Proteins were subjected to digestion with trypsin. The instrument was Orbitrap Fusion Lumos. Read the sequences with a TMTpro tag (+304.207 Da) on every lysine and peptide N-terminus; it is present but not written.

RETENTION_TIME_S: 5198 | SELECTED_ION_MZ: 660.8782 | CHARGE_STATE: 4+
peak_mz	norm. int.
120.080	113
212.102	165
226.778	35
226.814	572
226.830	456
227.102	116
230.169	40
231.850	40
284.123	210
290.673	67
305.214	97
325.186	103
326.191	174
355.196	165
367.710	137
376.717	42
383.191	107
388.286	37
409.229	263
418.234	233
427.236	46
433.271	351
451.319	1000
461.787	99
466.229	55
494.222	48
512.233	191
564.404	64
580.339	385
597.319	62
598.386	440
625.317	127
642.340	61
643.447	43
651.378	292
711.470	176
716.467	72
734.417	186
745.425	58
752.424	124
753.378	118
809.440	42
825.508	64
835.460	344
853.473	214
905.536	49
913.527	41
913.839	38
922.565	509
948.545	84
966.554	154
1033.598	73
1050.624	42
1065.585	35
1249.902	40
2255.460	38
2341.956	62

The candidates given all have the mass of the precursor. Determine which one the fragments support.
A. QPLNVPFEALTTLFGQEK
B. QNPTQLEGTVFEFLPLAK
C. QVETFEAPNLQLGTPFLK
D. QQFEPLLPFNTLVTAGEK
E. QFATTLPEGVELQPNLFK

Final answer: E, QFATTLPEGVELQPNLFK.

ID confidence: confident, 99%
Interpreted peaks: {"y1": 451.319, "y2": 598.386, "y3": 711.470, "y4": 825.508, "y5": 922.565, "y5++": 461.787, "y6": 1050.624, "b1": 433.271, "b2": 580.339, "b3": 651.378, "b4": 752.424, "b5": 853.473, "b6": 966.554, "y5-NH3": 905.536, "y6-NH3": 1033.598, "b4-H2O": 734.417, "b5-H2O": 835.460, "b6-H2O": 948.545, "internal-PN": 212.102, "internal-PE": 227.102, "internal-PEG": 284.123, "internal-PNL": 325.186, "internal-PEGV": 383.191, "internal-PEGVE": 512.233, "internal-PEGVEL": 625.317, "imm F": 120.080, "cleaved tag": 305.214}